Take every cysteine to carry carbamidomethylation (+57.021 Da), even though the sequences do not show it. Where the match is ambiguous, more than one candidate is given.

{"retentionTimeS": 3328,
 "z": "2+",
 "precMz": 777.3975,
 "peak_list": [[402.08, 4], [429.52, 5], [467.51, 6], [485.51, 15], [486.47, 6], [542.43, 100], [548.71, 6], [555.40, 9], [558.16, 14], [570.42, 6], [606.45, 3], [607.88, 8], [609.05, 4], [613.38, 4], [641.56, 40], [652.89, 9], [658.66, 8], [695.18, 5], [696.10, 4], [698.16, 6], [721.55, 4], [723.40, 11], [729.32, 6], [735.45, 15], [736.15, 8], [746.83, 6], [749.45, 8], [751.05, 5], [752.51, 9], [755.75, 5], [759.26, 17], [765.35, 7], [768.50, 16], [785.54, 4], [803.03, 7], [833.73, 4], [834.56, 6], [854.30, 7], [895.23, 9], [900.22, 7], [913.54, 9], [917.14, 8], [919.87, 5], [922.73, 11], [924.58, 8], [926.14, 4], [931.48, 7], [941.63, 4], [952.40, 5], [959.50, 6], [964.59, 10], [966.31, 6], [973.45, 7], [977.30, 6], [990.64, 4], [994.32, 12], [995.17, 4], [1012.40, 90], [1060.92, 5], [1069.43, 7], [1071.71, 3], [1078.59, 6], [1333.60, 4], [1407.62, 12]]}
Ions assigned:
- y5, 485.51
- y6 +G, 542.43
- y7 +V, 641.56
- y10 +TAQ, 941.63
- b6, 613.38
- b8 +TA, 785.54
- b9 +Q, 913.54
- b10 +V, 1012.40
- b15, 1407.62
- y8-NH3, 752.51
- y10-NH3, 924.58
- y5 M+1, 486.47
Likeliest peptide: [Gln->pyro-Glu]-QTIDGDTAQVGPGIAK
P(correct): 0.90
Could also be: none
Molecular formula: C66H108N18O25 | Precursor mass error: +4.6 ppm | Share of listed intensity explained: 45% | Backbone bonds with an ion: 6 of 15 | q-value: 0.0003

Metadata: Enzyme: trypsin. Fragment spectra were generated by CID and measured on LTQ Orbitrap. Fragment m/z values are accurate only to about 0.5.